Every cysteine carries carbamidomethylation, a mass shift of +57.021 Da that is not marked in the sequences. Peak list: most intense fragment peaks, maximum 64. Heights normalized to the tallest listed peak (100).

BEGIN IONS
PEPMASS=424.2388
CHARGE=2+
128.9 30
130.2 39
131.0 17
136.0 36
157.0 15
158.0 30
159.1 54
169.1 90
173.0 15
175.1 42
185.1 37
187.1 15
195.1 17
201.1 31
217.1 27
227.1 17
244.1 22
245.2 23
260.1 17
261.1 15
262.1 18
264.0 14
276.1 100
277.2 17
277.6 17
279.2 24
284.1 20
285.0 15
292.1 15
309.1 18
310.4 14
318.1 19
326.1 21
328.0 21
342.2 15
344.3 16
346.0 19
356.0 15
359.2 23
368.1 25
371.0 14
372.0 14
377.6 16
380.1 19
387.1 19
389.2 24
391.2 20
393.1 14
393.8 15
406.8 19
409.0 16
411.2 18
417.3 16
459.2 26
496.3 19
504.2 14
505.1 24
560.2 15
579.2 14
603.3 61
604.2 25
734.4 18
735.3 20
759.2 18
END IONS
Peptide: LMVIDTR [99%]
Modifications: none
Theoretical neutral mass: 846.4633 Da
Matched intensity: 27%
Residues whose order the peaks leave open: none
Annotated peaks:
- y1, 175.1
- y2, 276.1
- y3, 391.2
- y4, 504.2
- y5, 603.3
- y6, 734.4
- b2, 245.2
- b3, 344.3
- y1-NH3, 158.0
- b2-H2O, 227.1
- b3-H2O, 326.1
- a2, 217.1
- y5 isotope, 604.2

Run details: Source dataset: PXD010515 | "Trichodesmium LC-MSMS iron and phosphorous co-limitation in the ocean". The sample originates from Trichodesmium erythraeum IMS101. Sample details: strain: IMS101. Peptides were generated by digestion with trypsin. The experiment used Orbitrap Fusion as its mass spectrometer. Fragment tolerance: 0.5 m/z.